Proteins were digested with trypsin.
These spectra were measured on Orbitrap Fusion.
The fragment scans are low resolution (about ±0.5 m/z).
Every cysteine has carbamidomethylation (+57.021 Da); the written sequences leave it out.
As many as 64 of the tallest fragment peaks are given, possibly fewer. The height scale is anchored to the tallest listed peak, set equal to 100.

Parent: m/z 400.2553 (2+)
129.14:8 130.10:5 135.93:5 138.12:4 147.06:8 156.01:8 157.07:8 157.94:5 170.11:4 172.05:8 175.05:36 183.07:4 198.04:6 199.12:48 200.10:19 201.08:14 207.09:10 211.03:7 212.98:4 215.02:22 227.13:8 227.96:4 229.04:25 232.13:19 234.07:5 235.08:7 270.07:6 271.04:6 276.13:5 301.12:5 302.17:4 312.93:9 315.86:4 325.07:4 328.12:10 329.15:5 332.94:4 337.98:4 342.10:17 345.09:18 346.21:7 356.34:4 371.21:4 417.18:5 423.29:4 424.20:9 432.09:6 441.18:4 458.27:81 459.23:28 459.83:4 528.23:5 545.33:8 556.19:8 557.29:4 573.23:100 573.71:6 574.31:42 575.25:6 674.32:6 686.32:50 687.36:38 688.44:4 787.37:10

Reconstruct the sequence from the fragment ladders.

At charge 2+, a precursor m/z of 400.2553 gives a neutral mass of 798.496 Da.

The y ladder begins at 19.018 (water plus a proton) and is read from the C-terminus:
y1 175.05: +156.03 = R
y2 232.13: +57.08 = G
y3 345.09: +112.96 = L/I
y4 458.27: +113.18 = L/I
y5 573.23: +114.96 = D
y6 686.32: +113.09 = L/I
What remains between the final y ion and the whole peptide (MH+)? 113.18 = L/I

Series: b; read from: N-terminus; start: a proton (1.007):
b2 227.13: +226.12 = possibly E + P, or L/I + L/I
b3 342.10: +114.97 = D

For the matched peptide, ILDLIGR, the calculated mass is 798.496 Da. Note that the steps do not separate L from I.

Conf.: secure, 99%
What each peak is: 573.23: y5; 458.27: y4; 686.32: y6; 199.12: a2; 175.05: y1; 459.23: y4 isotope; 215.02: y2-17; 232.13: y2; 345.09: y3; 342.10: b3; 328.12: y3-17; 227.13: b2; 157.07: y1-18; 556.19: y5-17; 441.18: y4-17